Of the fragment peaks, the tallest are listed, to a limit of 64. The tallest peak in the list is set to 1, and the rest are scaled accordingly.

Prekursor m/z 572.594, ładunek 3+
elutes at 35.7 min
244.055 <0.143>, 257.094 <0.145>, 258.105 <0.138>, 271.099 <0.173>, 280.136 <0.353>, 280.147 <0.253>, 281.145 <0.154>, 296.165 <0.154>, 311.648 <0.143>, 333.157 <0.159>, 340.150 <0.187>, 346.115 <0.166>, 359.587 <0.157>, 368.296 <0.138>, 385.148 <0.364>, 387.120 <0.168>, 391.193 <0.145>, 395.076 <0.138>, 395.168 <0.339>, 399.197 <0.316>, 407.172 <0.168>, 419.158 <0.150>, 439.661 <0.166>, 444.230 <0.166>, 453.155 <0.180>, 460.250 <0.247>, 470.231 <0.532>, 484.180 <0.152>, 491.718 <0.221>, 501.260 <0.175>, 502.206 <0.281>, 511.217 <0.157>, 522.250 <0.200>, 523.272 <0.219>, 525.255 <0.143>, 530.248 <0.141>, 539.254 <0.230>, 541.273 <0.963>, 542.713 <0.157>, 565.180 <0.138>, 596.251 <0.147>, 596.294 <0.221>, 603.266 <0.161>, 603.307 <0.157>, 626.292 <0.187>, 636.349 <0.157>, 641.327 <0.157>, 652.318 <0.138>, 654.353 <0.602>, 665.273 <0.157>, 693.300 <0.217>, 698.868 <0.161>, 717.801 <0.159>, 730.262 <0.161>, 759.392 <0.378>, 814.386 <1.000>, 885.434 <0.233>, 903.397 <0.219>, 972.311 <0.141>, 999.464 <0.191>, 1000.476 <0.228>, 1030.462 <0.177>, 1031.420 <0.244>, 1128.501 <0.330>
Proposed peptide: NSLC(cam)IENAC(cam)IAAHDK, probability 0.90
Chemical formula: C69H114N22O25S2 | Share of listed intensity explained: 38% | Neutral mass: 1714.760 Da | Residues whose order the peaks leave open: N1-I5, H13-K15
Fragment assignments: 346.12 internal NAC(cam) | 395.17 internal AAHD | 399.20 y3 | 470.23 y4 | 491.72 y9-NH3(2+) | 523.27 y5-H2O | 541.27 y5 | 636.35 y6-H2O | 654.35 y6 | 814.39 y7 | 885.43 y8 | 999.46 y9 | 1000.48 y9 13C | 1128.50 y10

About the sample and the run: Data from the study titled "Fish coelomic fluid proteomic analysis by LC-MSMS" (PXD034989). Digested with trypsin. For these measurements the instrument was timsTOF Pro.